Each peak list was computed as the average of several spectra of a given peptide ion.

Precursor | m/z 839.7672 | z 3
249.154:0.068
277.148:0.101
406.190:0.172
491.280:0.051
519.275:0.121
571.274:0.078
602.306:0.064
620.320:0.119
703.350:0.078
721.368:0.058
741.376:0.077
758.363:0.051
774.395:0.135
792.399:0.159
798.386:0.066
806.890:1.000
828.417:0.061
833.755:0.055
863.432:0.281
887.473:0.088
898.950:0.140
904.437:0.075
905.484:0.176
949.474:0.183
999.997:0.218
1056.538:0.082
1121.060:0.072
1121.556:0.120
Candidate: YLELTTALPPEGGASLYGLGEHTK [strong]
Mods: none
Molecular formula: C114H177N27O37
Bonds covered: 11 of 23
Order taken from the database: Y1-L2, P10-L16, G18-L19, G20-K24
Fragment matches: y5 = 571.274, y7 = 741.376, y8 = 904.437, y15++ = 758.363, y16++ = 806.890, y17++ = 863.432, y18++ = 898.950, y19++ = 949.474, y20++ = 999.997, y21++ = 1056.538, y22++ = 1121.060, b2 = 277.148, b3 = 406.190, b4 = 519.275, b5 = 620.320, b6 = 721.368, b7 = 792.399, b8 = 905.484, y16-NH3++ = 798.386, b5-H2O = 602.306, b6-H2O = 703.350, b7-H2O = 774.395, b8-H2O = 887.473, a2 = 249.154, a4 = 491.280, precursor-H2O+++ = 833.755, y22++ M+1 = 1121.556

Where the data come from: The sample comes from Zea mays. Acquired with CID fragmentation.